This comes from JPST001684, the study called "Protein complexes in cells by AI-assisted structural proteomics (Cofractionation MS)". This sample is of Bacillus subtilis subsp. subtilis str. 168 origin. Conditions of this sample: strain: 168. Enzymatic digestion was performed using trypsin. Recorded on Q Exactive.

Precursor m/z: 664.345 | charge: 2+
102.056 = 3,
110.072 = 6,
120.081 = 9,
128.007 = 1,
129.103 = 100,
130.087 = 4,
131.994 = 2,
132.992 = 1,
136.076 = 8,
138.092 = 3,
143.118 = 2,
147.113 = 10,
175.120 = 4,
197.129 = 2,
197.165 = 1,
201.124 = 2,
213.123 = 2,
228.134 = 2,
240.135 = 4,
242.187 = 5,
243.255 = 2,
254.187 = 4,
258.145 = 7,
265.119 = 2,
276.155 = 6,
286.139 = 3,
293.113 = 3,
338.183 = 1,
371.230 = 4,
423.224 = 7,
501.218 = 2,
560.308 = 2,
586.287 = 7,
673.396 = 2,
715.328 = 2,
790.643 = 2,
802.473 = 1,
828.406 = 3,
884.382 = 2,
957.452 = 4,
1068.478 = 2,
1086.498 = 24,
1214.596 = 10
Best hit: IKEELEYFEK
Certainty: 0.99
Alternatives: none in contention
Modified residues: none
Monoisotopic mass: 1326.6707 Da
Matched intensity: 82%
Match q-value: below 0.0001
Source protein: Putative pyruvate, phosphate dikinase regulatory protein (yqfL, P54470)
Location: 229-238
Organism: Bacillus subtilis
Observed mass: 1326.675 Da
Order not shown by the fragments: none
Annotation:
E immonium	102.056
F immonium	120.081
y_1-18	129.103
y_1-17	130.087
Y immonium	136.076
y_1	147.113
b_2	242.187
y_2-18	258.145
internal EY-28	265.119
y_2	276.155
internal EY	293.113
b_3	371.230
y_3	423.224
internal EELE	501.218
y_4	586.287
y_5	715.328
y_6	828.406
y_7	957.452
y_8-18	1068.478
y_8	1086.498
y_9	1214.596